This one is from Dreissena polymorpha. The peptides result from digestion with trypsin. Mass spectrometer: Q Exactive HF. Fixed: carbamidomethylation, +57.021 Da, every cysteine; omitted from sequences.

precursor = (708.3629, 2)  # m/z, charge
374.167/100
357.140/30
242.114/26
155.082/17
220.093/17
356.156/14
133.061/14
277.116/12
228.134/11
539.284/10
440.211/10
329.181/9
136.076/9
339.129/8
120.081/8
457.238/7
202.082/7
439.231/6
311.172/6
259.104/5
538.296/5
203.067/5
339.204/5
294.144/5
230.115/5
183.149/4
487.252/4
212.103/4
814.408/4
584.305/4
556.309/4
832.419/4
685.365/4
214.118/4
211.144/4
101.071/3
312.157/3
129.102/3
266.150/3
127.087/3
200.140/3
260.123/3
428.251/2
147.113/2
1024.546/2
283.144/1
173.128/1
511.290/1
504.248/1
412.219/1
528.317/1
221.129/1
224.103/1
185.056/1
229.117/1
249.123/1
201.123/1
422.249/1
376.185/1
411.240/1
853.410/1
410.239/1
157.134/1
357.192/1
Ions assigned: 101.071 = a1 | 120.081 = immonium F | 127.087 = PG-CO internal | 133.061 = y1 | 155.082 = PG internal | 173.128 = TV-CO internal | 183.149 = PL-CO internal | 200.140 = VQ-CO internal | 201.123 = TV internal | 202.082 = y2-H2O | 203.067 = y2-NH3 | 211.144 = PL internal | 212.103 = b2-H2O | 220.093 = y2 | 224.103 = PGS-H2O internal | 228.134 = VQ internal | 230.115 = b2 | 242.114 = PGS internal | 259.104 = y3-H2O | 277.116 = y3 | 311.172 = b3-H2O | 312.157 = b3-NH3 | 329.181 = b3 | 356.156 = y4-H2O | 357.140 = y4-NH3 | 374.167 = y4 | 376.185 = VFE internal | 428.251 = TVQV internal | 439.231 = b4-H2O | 440.211 = b4-NH3 | 457.238 = b4 | 487.252 = y5 | 504.248 = QVFE internal | 528.317 = a5 | 538.296 = b5-H2O | 539.284 = b5-NH3 | 556.309 = b5 | 584.305 = y6 | 685.365 = b6-H2O | 814.408 = b7-H2O | 832.419 = b7 | 1024.546 = b9-H2O
Putative peptide: QTVQVFEPLPGSN
Assignment confidence: firm
Formula: C63H98N16O21
Mass error: +1.4 ppm
Share of listed intensity explained: 87%
Cleavages seen: 10 of 12
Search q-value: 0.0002
Protein's organism: Dreissena polymorpha
Precursor neutral mass: 1414.711 Da
Order not fixed by the main ion series: Q1-T2, F6-E7